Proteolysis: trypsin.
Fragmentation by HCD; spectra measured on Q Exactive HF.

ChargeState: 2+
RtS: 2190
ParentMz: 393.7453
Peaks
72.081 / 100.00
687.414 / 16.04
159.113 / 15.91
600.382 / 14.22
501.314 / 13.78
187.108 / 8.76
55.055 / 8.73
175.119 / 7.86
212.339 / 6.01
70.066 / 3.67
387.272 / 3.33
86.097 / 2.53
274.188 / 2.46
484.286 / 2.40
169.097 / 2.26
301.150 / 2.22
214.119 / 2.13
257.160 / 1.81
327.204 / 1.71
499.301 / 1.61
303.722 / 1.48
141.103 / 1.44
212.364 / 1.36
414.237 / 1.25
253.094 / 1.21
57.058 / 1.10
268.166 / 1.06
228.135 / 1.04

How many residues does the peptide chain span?
Its length is 7 residues.

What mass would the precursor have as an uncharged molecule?
Subtract 1.00728 from the m/z and multiply the result by 2: 785.476 Da.

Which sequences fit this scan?
VSVNLVR, probability 99%

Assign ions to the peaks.
175.119 (y1) | 274.188 (y2) | 387.272 (y3) | 501.314 (y4) | 600.382 (y5) | 687.414 (y6) | 187.108 (b2) | 257.160 (y2-NH3) | 484.286 (y4-NH3) | 169.097 (b2-H2O) | 268.166 (b3-H2O) | 159.113 (a2) | 214.119 (internal VN) | 228.135 (internal NL) | 301.150 (internal SVN) | 327.204 (internal VNL) | 414.237 (internal SVNL) | 72.081 (imm V) | 86.097 (imm L/I)

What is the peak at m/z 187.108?
m/z 187.108 is due to b2, that is, the first 2 residues (VS), charge 1+.

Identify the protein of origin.
Uncharacterized protein (FTRO_0060090, A0A3F3HGU3), residues 55 to 61 (other genes whose proteins hold it: 1).

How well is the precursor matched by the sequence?
From the calculated m/z, 393.7452, an error of +0.1 ppm follows.

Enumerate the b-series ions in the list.
b2.